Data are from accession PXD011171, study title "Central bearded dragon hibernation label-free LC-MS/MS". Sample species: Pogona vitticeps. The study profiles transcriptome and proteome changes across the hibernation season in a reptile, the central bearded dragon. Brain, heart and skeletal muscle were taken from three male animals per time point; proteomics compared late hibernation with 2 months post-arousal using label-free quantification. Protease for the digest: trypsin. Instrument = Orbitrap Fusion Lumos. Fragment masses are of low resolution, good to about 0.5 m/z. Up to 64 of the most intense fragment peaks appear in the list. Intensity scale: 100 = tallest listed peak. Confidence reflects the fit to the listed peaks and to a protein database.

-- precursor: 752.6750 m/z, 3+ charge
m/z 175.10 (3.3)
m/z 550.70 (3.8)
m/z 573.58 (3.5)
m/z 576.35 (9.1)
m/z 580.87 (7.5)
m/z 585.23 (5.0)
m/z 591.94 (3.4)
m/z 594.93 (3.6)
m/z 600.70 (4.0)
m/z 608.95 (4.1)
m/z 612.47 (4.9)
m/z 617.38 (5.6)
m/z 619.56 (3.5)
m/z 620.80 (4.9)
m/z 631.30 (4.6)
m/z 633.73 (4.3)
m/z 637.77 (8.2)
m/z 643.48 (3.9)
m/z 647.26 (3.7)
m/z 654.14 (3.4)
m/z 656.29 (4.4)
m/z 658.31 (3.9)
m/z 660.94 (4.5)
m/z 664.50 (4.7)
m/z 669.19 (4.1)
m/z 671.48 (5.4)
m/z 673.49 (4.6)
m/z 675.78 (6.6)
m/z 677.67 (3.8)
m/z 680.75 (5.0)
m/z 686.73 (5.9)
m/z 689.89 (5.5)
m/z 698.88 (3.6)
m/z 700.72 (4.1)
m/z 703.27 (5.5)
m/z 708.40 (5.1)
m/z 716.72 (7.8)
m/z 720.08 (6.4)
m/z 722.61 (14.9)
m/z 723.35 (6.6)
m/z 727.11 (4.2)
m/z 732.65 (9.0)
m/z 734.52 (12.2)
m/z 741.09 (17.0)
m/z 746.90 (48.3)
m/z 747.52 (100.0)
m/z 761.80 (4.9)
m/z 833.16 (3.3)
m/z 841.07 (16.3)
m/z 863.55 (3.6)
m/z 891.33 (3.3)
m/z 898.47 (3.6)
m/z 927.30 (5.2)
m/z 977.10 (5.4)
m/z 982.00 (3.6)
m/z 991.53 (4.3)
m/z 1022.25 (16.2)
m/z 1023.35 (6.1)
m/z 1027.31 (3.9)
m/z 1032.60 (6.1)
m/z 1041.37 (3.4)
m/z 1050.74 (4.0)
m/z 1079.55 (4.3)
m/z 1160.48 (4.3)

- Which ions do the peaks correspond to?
  175.10 (y1+) | 734.52 (y7+) | 863.55 (y8+) | 1160.48 (y10+) | 580.87 (y10++) | 841.07 (y14++) | 1022.25 (y17++) | 576.35 (b5+) | 732.65 (b6+) | 617.38 (b10++) | 746.90 (precursor-H2O+++)

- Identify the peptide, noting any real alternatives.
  {"GRSC[Carbamidomethyl]DRINHHC[Carbamidomethyl]EGSSVQTR": "secure, 99%"}

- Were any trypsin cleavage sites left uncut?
  The peptide has 2, after R2 and R6.